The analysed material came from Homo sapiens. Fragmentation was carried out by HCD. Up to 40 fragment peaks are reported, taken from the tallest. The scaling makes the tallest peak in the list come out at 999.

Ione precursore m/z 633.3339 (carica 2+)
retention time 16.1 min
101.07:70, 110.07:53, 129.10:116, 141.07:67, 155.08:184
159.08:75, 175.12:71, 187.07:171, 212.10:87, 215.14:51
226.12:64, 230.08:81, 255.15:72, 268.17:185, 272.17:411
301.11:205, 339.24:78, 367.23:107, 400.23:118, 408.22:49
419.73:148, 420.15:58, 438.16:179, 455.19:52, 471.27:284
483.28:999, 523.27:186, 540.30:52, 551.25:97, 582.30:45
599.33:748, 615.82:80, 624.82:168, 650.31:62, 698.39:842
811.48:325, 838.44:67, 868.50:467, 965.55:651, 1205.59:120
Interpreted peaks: 175.12 (y1 +R), 272.17 (y2 +P), 400.23 (y3 +Q), 471.27 (y4 +A), 599.33 (y5 +Q), 698.39 (y6 +V), 811.48 (y7 +L), 868.50 (y8 +G), 965.55 (y9 +P), 483.28 (y9²⁺), 540.30 (y10²⁺ +N), 187.07 (b2 +AD), 301.11 (b3 +N), 455.19 (b5 +PG), 255.15 (y2-NH3), 582.30 (y5-NH3), 438.16 (b5-NH3), 551.25 (b6-NH3), 650.31 (b7-NH3), 159.08 (a2), 624.82 (prec-NH3²⁺), 155.08 (int PG), 212.10 (int NP), 226.12 (int QP), 230.08 (int DN), 268.17 (int PGL), 367.23 (int PGLV), 101.07 (imm Q)
Candidate: ADNPGLVQAQPR
Assignment confidence: 99%
Modified residues: none | Elemental formula: C53H88N18O18 | Intensity explained: 86% | Bonds covered: 10 of 11 | Protein: Tensin-3 (TNS3, Q68CZ2) | Protein positions: 617-628 | Species: Homo sapiens | Measured neutral mass: 1264.653 Da